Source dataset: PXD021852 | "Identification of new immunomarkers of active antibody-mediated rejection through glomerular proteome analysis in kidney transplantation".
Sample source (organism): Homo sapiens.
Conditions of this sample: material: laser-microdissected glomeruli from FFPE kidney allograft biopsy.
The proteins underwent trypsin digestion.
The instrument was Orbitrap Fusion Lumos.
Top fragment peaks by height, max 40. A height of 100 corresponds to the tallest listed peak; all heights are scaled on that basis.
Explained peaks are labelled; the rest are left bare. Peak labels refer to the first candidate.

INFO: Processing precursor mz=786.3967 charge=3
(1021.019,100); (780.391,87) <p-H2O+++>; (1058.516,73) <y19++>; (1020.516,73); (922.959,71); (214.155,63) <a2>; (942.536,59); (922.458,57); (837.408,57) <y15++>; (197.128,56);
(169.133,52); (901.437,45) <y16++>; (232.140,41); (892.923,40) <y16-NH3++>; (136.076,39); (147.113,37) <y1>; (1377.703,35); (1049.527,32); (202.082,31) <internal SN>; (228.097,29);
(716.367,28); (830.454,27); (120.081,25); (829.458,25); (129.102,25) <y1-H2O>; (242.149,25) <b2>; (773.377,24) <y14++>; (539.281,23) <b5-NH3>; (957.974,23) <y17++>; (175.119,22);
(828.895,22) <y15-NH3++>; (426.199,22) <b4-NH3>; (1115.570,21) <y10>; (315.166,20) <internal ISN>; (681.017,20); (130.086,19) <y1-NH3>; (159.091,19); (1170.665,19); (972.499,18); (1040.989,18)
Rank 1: QISNLQQS[Formyl]ISDAEQRGENALK, probability 0.20; alternatively QISNLQQSIS[Formyl]DAEQRGENALK, probability 0.20